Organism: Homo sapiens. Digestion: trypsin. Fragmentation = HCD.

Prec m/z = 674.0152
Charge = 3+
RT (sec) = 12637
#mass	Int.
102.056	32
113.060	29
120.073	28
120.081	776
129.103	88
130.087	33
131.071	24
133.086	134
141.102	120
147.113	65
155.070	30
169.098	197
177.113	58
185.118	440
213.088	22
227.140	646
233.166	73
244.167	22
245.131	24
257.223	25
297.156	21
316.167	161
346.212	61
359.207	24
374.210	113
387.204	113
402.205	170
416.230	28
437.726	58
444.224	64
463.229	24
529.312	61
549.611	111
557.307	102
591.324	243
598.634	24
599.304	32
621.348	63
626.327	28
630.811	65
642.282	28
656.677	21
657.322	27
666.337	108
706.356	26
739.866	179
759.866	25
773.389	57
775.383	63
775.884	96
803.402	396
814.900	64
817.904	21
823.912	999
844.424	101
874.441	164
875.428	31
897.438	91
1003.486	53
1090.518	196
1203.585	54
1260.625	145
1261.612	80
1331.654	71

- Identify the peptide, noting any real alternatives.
  [Acetyl]-ALFPAFAGLSEAPDGGSSRK, probability 99%

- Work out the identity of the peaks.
  102.056 Imm-E, 120.081 Imm-F, 129.103 y1-H2O, 130.087 y1-NH3, 141.102 int(PA-CO), 147.113 y1, 169.098 int(PA), 213.088 int(PD), 227.140 b2, 245.131 int(FP), 316.167 int(FPA), 346.212 a3, 374.210 b3, 387.204 int(PAFA), 402.205 y8 2+, 437.726 y9 2+, 444.224 int(PAFAG), 549.611 y17 3+, 557.307 int(PAFAGL), 591.324 y6, 598.634 y18 3+, 630.811 y13 2+, 657.322 y14-H2O 2+, 666.337 y14 2+, 706.356 y7, 739.866 y15 2+, 775.383 y16 2+, 775.884 y16 2+ iso1, 803.402 y8, 814.900 y17-H2O 2+, 823.912 y17 2+, 874.441 y9, 897.438 y18 2+, 1003.486 y10, 1090.518 y11, 1203.585 y12, 1260.625 y13, 1331.654 y14